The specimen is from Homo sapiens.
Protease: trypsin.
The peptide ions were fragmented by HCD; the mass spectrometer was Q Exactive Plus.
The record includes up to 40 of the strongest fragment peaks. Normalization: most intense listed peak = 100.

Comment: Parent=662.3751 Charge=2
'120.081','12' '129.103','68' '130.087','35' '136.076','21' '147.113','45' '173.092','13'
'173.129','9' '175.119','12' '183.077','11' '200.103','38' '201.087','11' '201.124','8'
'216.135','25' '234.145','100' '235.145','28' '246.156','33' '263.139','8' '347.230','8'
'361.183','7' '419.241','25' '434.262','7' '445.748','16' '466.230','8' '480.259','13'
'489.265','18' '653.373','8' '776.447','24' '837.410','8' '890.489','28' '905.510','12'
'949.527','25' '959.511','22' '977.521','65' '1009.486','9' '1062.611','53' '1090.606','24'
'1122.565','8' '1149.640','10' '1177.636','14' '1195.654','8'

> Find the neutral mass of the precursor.
A neutral mass of 1322.736 Da follows from (m/z − 1.00728) × 2.

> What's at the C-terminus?
Lysine (K).

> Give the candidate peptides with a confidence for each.
- YVRPFLNSISK [firm]

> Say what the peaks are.
120.081 = immonium F, 129.103 = y1-H2O, 130.087 = y1-NH3, 136.076 = immonium Y, 147.113 = y1, 173.129 = SI-CO internal, 201.124 = SI internal, 216.135 = y2-H2O, 234.145 = y2, 235.145 = a2, 263.139 = b2, 347.230 = y3, 419.241 = b3, 434.262 = y4, 445.748 = b7^2, 480.259 = b8-H2O^2, 489.265 = b8^2, 653.373 = prec-H2O^2, 776.447 = b6, 890.489 = b7, 905.510 = y8, 949.527 = a8, 959.511 = b8-H2O, 977.521 = b8, 1062.611 = a9, 1090.606 = b9, 1149.640 = a10, 1177.636 = b10

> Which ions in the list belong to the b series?
b2, b3, b6, b7, b8, b9 and b10.